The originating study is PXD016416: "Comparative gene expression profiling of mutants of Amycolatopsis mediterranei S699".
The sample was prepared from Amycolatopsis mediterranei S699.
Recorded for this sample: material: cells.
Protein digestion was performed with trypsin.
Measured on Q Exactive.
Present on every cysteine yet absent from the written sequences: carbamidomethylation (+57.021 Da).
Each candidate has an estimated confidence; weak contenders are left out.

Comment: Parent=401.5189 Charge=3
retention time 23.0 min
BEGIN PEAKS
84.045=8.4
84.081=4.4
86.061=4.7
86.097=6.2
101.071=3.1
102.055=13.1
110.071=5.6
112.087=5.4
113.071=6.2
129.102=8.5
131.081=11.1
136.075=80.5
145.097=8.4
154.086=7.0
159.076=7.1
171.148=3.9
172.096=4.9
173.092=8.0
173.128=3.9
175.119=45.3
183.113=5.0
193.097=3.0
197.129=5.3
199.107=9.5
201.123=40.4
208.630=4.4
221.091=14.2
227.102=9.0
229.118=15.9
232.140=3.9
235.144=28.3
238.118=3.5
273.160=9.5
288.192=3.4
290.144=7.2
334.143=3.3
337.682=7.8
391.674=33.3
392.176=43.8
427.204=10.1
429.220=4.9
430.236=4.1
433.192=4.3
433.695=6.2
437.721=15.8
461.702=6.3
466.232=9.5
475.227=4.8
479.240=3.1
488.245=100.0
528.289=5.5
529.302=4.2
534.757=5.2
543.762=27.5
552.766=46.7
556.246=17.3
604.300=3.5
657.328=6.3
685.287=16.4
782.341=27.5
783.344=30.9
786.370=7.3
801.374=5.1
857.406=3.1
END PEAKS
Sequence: VYGTPEEHDR (confidence 0.99)
Precursor error: -1.2 ppm; Matched intensity: 36%
Fragment ions:
ion	m/z
y1	175.119
y2	290.144
y3	427.204
y4	556.246
y5	685.287
y6	782.341
y6 2+	391.674
y5-H2O 2+	334.143
y7-H2O 2+	433.192
y8-H2O 2+	461.702
a2	235.144
imm. E-H2O	84.045
imm. E	102.055
imm. H	110.071
imm. R-NH3	112.087
imm. Y	136.075